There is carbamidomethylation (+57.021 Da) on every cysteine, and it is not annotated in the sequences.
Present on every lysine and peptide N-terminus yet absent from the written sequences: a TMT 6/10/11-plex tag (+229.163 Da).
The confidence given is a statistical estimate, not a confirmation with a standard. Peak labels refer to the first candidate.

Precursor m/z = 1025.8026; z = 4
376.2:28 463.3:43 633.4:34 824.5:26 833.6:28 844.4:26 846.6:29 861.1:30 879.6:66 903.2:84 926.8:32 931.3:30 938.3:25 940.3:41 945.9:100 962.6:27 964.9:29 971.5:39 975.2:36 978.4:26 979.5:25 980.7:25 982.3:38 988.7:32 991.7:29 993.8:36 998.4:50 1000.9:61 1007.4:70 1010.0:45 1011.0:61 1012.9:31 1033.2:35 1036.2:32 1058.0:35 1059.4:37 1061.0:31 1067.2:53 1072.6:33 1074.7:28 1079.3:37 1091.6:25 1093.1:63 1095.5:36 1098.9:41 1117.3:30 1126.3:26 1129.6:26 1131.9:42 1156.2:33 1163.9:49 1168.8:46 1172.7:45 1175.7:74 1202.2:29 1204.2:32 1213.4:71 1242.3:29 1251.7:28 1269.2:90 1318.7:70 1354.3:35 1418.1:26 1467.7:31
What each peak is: y1 +K 376.2 | y2 +S 463.3 | y4 +GI 633.4 | y6 +EA 833.6 | y19^2 1061.0 | b4 962.6 | b17^2 1156.2 | b19^2 +LI 1269.2 | b20^2 +V 1318.7 | b21^2 +A 1354.3 | b23^2 +AG 1418.1 | b24^2 +V 1467.7 | y8-H2O 1091.6 | y18^2 or y7 980.7
Putative IDs:
1. DFIKNMITGTSQADCAVLIVAAGVGEFEAGISK	0.90
Molecular formula: C173[13C]12H302N41[15N]3O55S2
Calculated mass: 4099.1942 Da
Error: -3.2 ppm
Intensity explained: 20%
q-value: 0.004

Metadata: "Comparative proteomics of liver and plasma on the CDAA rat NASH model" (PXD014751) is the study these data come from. The sample comes from Rattus norvegicus. Sample details: strain: Han Wistar (RjHan:WI); time: 12 weeks on diet; diet: CDAA and CSAA animals mixed in one TMT plex. For digestion, trypsin was used. Spectra from Orbitrap Fusion Lumos, fragmentation method CID. Fragment m/z values are accurate only to about 0.5.